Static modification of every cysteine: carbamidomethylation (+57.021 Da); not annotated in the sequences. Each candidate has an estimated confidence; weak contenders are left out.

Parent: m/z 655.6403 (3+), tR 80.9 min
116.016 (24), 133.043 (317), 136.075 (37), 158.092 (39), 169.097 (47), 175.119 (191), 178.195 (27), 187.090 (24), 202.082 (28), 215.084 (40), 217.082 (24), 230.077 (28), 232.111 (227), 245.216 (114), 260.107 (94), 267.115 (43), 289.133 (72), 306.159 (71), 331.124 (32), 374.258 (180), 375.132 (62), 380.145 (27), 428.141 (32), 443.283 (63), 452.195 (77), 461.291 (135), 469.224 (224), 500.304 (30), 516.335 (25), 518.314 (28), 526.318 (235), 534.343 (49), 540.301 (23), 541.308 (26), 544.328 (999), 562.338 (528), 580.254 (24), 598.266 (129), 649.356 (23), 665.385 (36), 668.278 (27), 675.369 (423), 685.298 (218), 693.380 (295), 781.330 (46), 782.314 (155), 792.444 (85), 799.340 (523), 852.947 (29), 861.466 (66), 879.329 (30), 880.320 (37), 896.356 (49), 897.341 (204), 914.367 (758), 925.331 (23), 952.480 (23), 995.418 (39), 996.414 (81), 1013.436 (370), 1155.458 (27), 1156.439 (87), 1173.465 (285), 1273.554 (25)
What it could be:
1) [Dimethyl:2H(4)]-VLESTMVCVDNSEYMR - 0.90
Modifications: a deuterated dimethyl label on the N-terminus | Backbone bonds with an ion: 14 of 15 | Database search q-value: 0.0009 | From protein: 26S proteasome non-ATPase regulatory subunit 4 (Psmd4, O35226) | Taxon: Mus musculus | Neutral mass: 1963.899 Da | Stretches of unproven order: V1-L2
Fragment annotation:
m/z 133.043: immonium C(cam)
m/z 136.075: immonium Y
m/z 158.092: y1-NH3
m/z 175.119: y1
m/z 202.082: internal-NS
m/z 217.082: internal-ES
m/z 230.077: internal-DN
m/z 232.111: internal-VC-CO
m/z 245.216: b2
m/z 260.107: internal-VC
m/z 289.133: y2-NH3
m/z 306.159: y2
m/z 331.124: internal-NSE
m/z 374.258: b3
m/z 375.132: internal-CVD
m/z 380.145: internal-SEY
m/z 443.283: b4-H2O
m/z 452.195: y3-NH3
m/z 461.291: b4
m/z 469.224: y3
m/z 534.343: a5
m/z 544.328: b5-H2O
m/z 562.338: b5
m/z 580.254: y4-H2O
m/z 598.266: y4
m/z 665.385: a6
m/z 668.278: y5-NH3
m/z 675.369: b6-H2O
m/z 685.298: y5
m/z 693.380: b6
m/z 781.330: y6-H2O
m/z 782.314: y6-NH3
m/z 792.444: b7
m/z 799.340: y6
m/z 896.356: y7-H2O
m/z 897.341: y7-NH3
m/z 914.367: y7
m/z 952.480: b8
m/z 995.418: y8-H2O
m/z 996.414: y8-NH3
m/z 1013.436: y8
m/z 1155.458: y9-H2O
m/z 1156.439: y9-NH3
m/z 1173.465: y9

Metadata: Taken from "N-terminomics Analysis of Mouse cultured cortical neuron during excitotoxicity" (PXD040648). Sample: Mus musculus. Recorded for this sample: strain: C57BL/6; material: primary cortical neurons (embryonic, 7 days in vitro); medium: neurobasal medium with B27; extract: N-terminal peptide enrichment (TAILS); fraction: fraction 1. Proteolysis was carried out with trypsin. The mass spectrometer used was LTQ Orbitrap, with HCD as the fragmentation method.